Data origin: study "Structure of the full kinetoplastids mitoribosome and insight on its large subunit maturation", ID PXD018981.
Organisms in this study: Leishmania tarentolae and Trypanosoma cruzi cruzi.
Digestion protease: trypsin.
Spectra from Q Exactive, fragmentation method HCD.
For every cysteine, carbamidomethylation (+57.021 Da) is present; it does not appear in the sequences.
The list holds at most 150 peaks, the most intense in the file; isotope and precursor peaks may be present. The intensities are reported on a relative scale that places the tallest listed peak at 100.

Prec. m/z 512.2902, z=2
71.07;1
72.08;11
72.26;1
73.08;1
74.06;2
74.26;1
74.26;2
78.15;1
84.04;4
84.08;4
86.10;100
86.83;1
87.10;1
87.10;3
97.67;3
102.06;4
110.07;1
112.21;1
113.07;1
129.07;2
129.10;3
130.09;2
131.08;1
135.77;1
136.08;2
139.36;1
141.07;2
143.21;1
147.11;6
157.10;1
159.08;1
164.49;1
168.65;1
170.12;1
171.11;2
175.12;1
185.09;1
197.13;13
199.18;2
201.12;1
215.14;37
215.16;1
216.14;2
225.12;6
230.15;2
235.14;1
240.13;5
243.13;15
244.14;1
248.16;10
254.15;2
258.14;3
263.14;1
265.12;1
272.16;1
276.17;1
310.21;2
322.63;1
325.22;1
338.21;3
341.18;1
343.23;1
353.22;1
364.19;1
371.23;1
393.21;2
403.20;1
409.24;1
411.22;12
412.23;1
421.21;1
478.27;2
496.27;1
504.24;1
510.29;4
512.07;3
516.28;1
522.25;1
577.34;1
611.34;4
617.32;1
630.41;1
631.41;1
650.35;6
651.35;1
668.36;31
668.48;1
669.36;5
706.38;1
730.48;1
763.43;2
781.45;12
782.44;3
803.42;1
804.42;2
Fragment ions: imm V at 72.08, imm V 13C at 73.08, imm T at 74.06, imm E-18 at 84.04, imm K-17 at 84.08, imm L/I at 86.10, imm L/I 13C at 87.10, a1 at 102.06, y1-18 at 129.10, y1-17 at 130.09, int. GT-28 at 131.08, imm Y at 136.08, int. GT-18 at 141.07, y1 at 147.11, int. GT at 159.08, int. IG at 171.11, int. TV at 201.12, a2 at 215.14, a2 13C at 216.14, b2-18 at 225.12, y2-18 at 230.15, int. VY-28 at 235.14, int. GTV-18 at 240.13, b2 at 243.13, b2 13C at 244.14, y2 at 248.16, int. IGT-18 at 254.15, int. GTV at 258.14, int. VY at 263.14, int. YT at 265.12, int. IGT at 272.16, b3-18 at 338.21, int. TVY at 364.19, int. IGTV at 371.23, y3-18 at 393.21, y3 at 411.22, y3 13C at 412.23, int. GTVY at 421.21, b5-18 at 496.27, y4 at 510.29, y5 at 611.34, y6-18 at 650.35, y6-18 13C at 651.35, y6 at 668.36, y6 13C at 669.36, y7-18 at 763.43, y7 at 781.45, y7 13C at 782.44
ID: ELIGTVYTK
Probability correct: 0.99
Close rivals: none found
Modified residues: none
Chemical formula: C47H78N10O15
Precursor mass error: +1.0 ppm
Bond coverage: 7 of 8
Taxon: Leishmania tarentolae
Observed mass: 1022.566 Da
Order not fixed by the main ion series: E1-L2